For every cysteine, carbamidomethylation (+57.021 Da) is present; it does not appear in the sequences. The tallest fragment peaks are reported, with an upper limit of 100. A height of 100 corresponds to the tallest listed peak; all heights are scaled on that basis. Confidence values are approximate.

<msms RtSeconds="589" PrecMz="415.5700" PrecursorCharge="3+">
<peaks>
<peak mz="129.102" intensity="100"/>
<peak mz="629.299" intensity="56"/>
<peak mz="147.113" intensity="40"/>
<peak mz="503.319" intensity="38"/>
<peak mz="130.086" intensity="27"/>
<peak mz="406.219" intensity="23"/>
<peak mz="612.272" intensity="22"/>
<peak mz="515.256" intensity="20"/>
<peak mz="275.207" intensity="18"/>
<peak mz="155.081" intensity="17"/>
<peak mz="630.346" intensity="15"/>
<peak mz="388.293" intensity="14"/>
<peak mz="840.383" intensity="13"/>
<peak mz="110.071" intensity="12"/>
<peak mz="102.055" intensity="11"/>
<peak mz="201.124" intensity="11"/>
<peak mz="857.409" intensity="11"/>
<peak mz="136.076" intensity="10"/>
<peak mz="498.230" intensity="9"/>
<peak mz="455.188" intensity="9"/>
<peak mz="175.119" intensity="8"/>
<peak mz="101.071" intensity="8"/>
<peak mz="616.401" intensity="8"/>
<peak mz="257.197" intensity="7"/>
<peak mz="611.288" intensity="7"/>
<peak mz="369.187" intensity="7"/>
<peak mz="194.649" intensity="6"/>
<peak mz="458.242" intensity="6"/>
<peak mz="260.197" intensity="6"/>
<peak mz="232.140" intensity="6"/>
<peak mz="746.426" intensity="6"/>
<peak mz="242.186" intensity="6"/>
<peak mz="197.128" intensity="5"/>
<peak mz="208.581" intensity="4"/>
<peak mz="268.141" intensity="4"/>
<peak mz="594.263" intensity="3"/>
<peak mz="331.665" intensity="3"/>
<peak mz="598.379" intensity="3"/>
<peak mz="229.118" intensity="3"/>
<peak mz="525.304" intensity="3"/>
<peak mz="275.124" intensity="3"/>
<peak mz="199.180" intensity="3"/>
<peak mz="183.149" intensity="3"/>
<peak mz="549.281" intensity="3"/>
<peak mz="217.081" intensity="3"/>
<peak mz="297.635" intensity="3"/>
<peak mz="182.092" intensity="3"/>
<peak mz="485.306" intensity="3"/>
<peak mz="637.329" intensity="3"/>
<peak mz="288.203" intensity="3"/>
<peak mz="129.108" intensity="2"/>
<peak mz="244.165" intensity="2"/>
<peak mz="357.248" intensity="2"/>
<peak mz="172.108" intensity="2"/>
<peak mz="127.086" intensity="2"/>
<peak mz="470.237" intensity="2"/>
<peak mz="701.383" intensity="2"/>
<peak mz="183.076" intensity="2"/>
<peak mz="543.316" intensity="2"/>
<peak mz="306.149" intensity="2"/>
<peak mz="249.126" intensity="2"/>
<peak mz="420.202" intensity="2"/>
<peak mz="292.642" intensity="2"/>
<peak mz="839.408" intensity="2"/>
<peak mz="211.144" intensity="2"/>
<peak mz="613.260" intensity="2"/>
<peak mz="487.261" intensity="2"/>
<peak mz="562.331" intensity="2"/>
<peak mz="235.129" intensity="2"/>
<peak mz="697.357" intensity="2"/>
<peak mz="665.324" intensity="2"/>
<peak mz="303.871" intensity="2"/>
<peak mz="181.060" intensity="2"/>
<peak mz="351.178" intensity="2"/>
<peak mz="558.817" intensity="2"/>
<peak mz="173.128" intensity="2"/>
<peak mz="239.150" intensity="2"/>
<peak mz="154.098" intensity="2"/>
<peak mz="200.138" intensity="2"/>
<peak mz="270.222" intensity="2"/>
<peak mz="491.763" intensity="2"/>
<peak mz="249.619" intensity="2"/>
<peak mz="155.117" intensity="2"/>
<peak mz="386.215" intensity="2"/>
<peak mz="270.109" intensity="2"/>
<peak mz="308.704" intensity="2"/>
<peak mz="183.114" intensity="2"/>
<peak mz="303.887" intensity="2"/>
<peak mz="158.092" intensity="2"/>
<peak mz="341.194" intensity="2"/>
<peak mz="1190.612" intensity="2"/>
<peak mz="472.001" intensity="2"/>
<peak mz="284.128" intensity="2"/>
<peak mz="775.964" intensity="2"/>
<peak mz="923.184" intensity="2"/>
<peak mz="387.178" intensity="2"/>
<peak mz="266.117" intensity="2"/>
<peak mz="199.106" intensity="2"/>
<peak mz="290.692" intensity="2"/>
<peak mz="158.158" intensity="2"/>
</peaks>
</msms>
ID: QRTENIDIKK
Certainty: near certain
Could also be: none found
Modified residues: none | Precursor error: -0.2 ppm | Share of listed intensity explained: 65% | Cleavages seen: 8 of 9 | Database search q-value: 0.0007 | Species: Homo sapiens | Precursor neutral mass: 1243.688 Da | Residues the ladder does not order: R2-T3
Fragment assignments: y1 = 147.113, y2 = 275.207, y3 = 388.293, y3^2 = 194.649, y4 = 503.319, y5 = 616.401, y5^2 = 308.704, y9^2 = 558.817, b3 = 386.215, b4 = 515.256, b5 = 629.299, b7 = 857.409, y1-H2O = 129.102, y1-NH3 = 130.086, y2-H2O = 257.197, y4-H2O = 485.306, b2-NH3 = 268.141, b3-NH3 = 369.187, b4-NH3 = 498.230, b4-H2O^2 = 249.126, b4-NH3^2 = 249.619, b5-H2O = 611.288, b5-NH3 = 612.272, b5-H2O^2 = 306.149, b7-NH3 = 840.383, b7-H2O^2 = 420.202, a1 = 101.071, a4 = 487.261, internal ID-CO = 201.124, internal ID = 229.118, internal IK = 242.186, imm E = 102.055

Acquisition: Species: Homo sapiens. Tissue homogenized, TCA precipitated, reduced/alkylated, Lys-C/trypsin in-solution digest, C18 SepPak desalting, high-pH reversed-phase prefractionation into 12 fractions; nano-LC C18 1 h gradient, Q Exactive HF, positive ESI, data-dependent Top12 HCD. Sample details: material: right atrium biopsy; clinical group: mitral valve regurgitation; fraction: 1. Digestion: trypsin. The fragmentation method was HCD.